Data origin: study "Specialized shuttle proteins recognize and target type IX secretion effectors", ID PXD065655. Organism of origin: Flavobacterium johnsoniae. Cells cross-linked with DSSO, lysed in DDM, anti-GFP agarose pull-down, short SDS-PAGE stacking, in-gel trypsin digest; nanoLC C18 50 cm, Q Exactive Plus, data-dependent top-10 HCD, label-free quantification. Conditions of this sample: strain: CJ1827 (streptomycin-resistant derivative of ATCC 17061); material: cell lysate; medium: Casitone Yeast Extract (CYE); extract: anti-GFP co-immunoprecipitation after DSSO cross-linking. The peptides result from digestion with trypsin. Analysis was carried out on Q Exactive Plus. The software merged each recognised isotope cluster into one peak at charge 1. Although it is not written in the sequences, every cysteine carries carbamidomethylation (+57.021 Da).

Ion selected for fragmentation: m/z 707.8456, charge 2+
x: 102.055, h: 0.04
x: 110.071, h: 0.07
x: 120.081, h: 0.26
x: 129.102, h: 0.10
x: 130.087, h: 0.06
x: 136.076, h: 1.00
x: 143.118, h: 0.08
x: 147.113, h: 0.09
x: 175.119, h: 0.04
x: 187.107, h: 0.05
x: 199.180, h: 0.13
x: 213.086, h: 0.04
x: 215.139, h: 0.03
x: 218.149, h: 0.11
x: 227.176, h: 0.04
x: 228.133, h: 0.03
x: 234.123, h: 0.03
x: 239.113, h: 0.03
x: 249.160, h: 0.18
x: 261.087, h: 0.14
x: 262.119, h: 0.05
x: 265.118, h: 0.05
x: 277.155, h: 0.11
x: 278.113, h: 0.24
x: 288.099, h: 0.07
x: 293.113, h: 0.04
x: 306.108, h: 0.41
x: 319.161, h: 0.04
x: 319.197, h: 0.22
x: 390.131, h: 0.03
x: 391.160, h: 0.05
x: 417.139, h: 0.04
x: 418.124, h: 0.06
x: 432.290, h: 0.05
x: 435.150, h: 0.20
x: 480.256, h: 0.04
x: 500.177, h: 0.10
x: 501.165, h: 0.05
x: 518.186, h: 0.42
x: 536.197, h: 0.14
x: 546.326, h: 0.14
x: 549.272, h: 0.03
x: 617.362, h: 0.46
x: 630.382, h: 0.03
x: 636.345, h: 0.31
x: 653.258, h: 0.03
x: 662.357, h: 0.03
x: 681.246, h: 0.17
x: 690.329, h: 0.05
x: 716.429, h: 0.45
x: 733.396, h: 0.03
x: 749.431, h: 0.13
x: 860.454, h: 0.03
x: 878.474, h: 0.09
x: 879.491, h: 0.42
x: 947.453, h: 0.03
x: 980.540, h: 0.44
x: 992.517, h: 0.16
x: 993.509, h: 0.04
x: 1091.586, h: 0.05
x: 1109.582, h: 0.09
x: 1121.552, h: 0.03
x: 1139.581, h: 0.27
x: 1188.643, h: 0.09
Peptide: [Formyl]-NYETYVANITAK (probable, 90%)
Formula: C63H95N15O22 | Backbone bonds with an ion: 9 of 11 | From protein: Tetratricopeptide repeat-containing protein (SAMN05444388_1117, A0A1M5T6F1) | Position in protein: 487-498 | Species: Flavobacterium johnsoniae | Stretches of unproven order: N1-Y2, N8-I9
Identified fragments: 147.113 y1+, 218.149 y2+, 319.197 y3+, 546.326 y5+, 617.362 y6+, 716.429 y7+, 879.491 y8+, 980.540 y9+, 1109.582 y10+, 306.108 b2+, 435.150 b3+, 536.197 b4+, 129.102 y1-H2O+, 130.087 y1-NH3+, 288.099 b2-H2O+, 417.139 b3-H2O+, 418.124 b3-NH3+, 518.186 b4-H2O+, 681.246 b5-H2O+, 278.113 a2+, 215.139 int. IT, 228.133 int. NI, 265.118 int. TY, 293.113 int. YE, 102.055 imm(E), 136.076 imm(Y)